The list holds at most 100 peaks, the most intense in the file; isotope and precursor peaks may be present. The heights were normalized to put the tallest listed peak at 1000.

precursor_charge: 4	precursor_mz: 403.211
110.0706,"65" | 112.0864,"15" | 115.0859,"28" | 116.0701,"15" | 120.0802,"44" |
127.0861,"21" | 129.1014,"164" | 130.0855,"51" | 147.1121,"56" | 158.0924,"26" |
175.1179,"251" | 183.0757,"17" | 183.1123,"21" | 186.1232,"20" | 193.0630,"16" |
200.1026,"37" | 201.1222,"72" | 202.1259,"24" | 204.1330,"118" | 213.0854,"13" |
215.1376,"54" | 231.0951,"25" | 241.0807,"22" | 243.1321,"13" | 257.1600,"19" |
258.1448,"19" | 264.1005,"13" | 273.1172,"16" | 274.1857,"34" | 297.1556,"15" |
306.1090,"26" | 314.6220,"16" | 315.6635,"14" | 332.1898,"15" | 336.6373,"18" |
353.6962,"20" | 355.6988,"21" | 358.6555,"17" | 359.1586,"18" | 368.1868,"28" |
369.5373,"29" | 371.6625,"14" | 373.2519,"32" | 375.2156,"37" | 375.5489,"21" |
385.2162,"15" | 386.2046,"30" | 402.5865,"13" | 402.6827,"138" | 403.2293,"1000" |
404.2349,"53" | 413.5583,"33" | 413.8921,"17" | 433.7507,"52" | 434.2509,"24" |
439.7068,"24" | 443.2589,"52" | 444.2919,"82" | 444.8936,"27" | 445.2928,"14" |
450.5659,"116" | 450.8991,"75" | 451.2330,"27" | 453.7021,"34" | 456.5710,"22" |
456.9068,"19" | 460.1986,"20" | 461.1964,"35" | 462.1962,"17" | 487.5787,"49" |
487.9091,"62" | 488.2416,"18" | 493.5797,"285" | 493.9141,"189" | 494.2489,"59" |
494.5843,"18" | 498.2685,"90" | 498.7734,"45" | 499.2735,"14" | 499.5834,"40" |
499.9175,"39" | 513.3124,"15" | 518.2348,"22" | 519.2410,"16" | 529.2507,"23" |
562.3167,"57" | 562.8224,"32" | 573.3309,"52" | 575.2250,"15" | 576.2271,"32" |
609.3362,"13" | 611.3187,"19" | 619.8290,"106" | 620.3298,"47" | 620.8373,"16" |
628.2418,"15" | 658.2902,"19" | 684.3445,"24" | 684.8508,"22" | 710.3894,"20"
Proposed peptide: LEEDKERHEAVVR
Match confidence: 99%
Close rivals: nothing close
Modifications: none
Chemical formula: C67H112N22O24
Calculated mass: 1608.8220 Da
Matched intensity: 29%
Bond coverage: 12 of 12
From protein: Ensconsin (MAP7, Q14244)
Residues: 132-144
Precursor neutral mass: 1608.815 Da
Order taken from the database: none
Fragment assignments: y1 = 175.12, y10 2+ = 619.83, y8 2+ = 498.27, y4 = 444.29, imm(H) = 110.07, y9 2+ = 562.32, a2 = 215.14, y7 2+ = 433.75, y5 = 573.33, y10 2+ 13C = 620.33, y8 2+ 13C = 498.77, y12 3+ = 499.58, y12 3+ 13C = 499.92, y9 3+ = 375.22, y2 = 274.19, y10 3+ = 413.56, y3 = 373.25, y9 2+ 13C = 562.82, y1-NH3 = 158.09, y7 2+ 13C = 434.25, y11 2+ = 684.34, y11 2+ 13C = 684.85, y11 3+ = 456.57, y6 2+ = 355.70, y9 3+ 13C = 375.55, y6 = 710.39, y11 3+ 13C = 456.91, y2-NH3 = 257.16, y10-NH3 2+ = 611.32, y10 3+ 13C = 413.89, y10 2+ 13C2 = 620.84, imm(R-NH3) = 112.09, y8 2+ 13C2 = 499.27, y4 13C = 445.29, b2 = 243.13

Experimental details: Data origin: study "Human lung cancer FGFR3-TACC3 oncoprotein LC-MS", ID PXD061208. The biological source of the sample is Homo sapiens. Sample conditions: strain: A549; material: cell lysate immunoprecipitate; extract: anti-FLAG immunoprecipitation. The protein sample was treated with trypsin for digestion. Acquisition details: instrument Orbitrap Exploris 480, fragmentation HCD.